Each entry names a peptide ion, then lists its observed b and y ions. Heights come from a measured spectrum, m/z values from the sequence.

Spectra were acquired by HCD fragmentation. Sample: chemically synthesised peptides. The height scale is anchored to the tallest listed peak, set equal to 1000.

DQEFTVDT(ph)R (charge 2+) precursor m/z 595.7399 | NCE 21
1) 175.119   50 (y1)
2) 244.093   880 (b2)
3) 373.135   600 (b3)
4) 471.160   250 (y3)
5) 520.204   190 (b4)
6) 570.228   250 (y4)
7) 621.251   110 (b5)
8) 671.276   760 (y5)
9) 818.344   840 (y6)
10) 947.387   1000 (y7)

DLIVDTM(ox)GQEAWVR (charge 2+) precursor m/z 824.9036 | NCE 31
1) 175.119   340 (y1)
2) 229.118   600 (b2)
3) 274.187   250 (y2)
4) 342.202   1000 (b3)
5) 441.271   80 (b4)
6) 460.267   260 (y3)
7) 496.735   40 (y8++)
8) 531.304   270 (y4)
9) 547.258   70 (y9++)
10) 556.298   50 (b5)
11) 604.772   20 (y10++)
12) 654.306   40 (y11++)
13) 657.345   30 (b6)
14) 660.346   220 (y5)
15) 710.848   30 (y12++)
16) 788.405   120 (y6)
17) 845.426   680 (y7)
18) 992.462   240 (y8)
19) 1093.510   340 (y9)
20) 1118.503   10 (b10)
21) 1189.541   20 (b11)
22) 1208.536   840 (y10)
23) 1307.605   190 (y11)
24) 1420.689   20 (y12)

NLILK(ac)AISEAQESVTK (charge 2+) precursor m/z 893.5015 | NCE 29
1) 147.113   50 (y1)
2) 228.134   450 (b2)
3) 248.160   110 (y2)
4) 341.218   840 (b3)
5) 434.261   60 (y4)
6) 454.302   190 (b4)
7) 563.304   70 (y5)
8) 624.408   120 (b5)
9) 666.854   60 (y12++)
10) 691.362   110 (y6)
11) 695.445   240 (b6)
12) 762.399   250 (y7)
13) 808.529   60 (b7)
14) 891.442   240 (y8)
15) 978.474   810 (y9)
16) 1091.558   550 (y10)
17) 1162.595   1000 (y11)
18) 1332.701   620 (y12)
19) 1445.785   440 (y13)
20) 1558.869   70 (y14)

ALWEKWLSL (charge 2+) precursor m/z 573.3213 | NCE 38
1) 132.102   710 (y1)
2) 185.128   410 (b2)
3) 219.134   1000 (y2)
4) 332.218   40 (y3)
5) 371.208   190 (b3)
6) 481.261   10 (y7++)
7) 500.250   150 (b4)
8) 518.297   80 (y4)
9) 646.392   330 (y5)
10) 775.435   210 (y6)
11) 814.425   230 (b6)
12) 927.509   60 (b7)
13) 961.514   80 (y7)

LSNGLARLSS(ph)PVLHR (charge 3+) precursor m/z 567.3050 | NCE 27
1) 175.119   50 (y1)
2) 201.123   250 (b2)
3) 311.195   90 (y5++)
4) 312.178   20 (y2)
5) 315.166   30 (b3)
6) 372.188   50 (b4)
7) 425.262   70 (y3)
8) 438.210   10 (y7++)
9) 485.272   40 (b5)
10) 524.330   10 (y4)
11) 572.803   60 (y9++)
12) 608.322   300 (y10++)
13) 621.383   160 (y5)
14) 664.864   130 (y11++)
15) 693.374   490 (y12++)
16) 750.396   1000 (y13++)
17) 788.381   20 (y6)
18) 793.912   900 (y14++)
19) 825.494   10 (b8)
20) 875.414   10 (y7)
21) 912.526   20 (b9)

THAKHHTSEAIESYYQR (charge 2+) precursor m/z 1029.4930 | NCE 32
1) 175.119   60 (y1)
2) 239.114   220 (b2)
3) 310.151   150 (b3)
4) 438.246   80 (b4)
5) 712.364   60 (b6)
6) 716.336   80 (y5)
7) 742.344   30 (y12++)
8) 810.874   80 (y13++)
9) 845.379   60 (y6)
10) 910.440   70 (y15++)
11) 1029.486   1000 (b9)
12) 1158.543   30 (y9)
13) 1245.575   90 (y10)
14) 1346.622   230 (y11)
15) 1483.681   270 (y12)
16) 1620.740   160 (y13)

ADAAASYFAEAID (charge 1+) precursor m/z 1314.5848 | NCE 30
1) 258.108   948 (b3)
2) 329.146   1000 (b4)
3) 400.183   771 (b5)
4) 487.215   302 (b6)
5) 650.278   667 (b7)
6) 797.346   677 (b8)
7) 868.384   438 (b9)
8) 997.426   521 (b10)

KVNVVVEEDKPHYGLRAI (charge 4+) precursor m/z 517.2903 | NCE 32
1) 132.102   40 (y1)
2) 228.171   40 (b2)
3) 270.679   80 (b5++)
4) 342.214   140 (b3)
5) 346.708   60 (y6++)
6) 352.210   20 (y9+++)
7) 359.240   50 (y3)
8) 390.552   40 (y10+++)
9) 415.238   80 (y7++)
10) 433.567   20 (y11+++)
11) 441.282   1000 (b4)
12) 458.917   20 (b12+++)
13) 463.764   230 (y8++)
14) 472.324   50 (y4)
15) 476.581   50 (y12+++)
16) 509.604   100 (y13+++)
17) 527.811   240 (y9++)
18) 529.346   320 (y5)
19) 540.350   610 (b5)
20) 542.626   20 (y14+++)
21) 585.325   200 (y10++)
22) 613.664   10 (y16+++)
23) 639.419   140 (b6)
24) 646.686   10 (y17+++)
25) 649.846   340 (y11++)
26) 687.872   50 (b12++)
27) 692.409   180 (y6)
28) 714.367   690 (y12++)
29) 763.902   530 (y13++)
30) 768.461   20 (b7)
31) 813.436   100 (y14++)
32) 829.468   50 (y7)
33) 926.521   360 (y8)
34) 1054.616   20 (y9)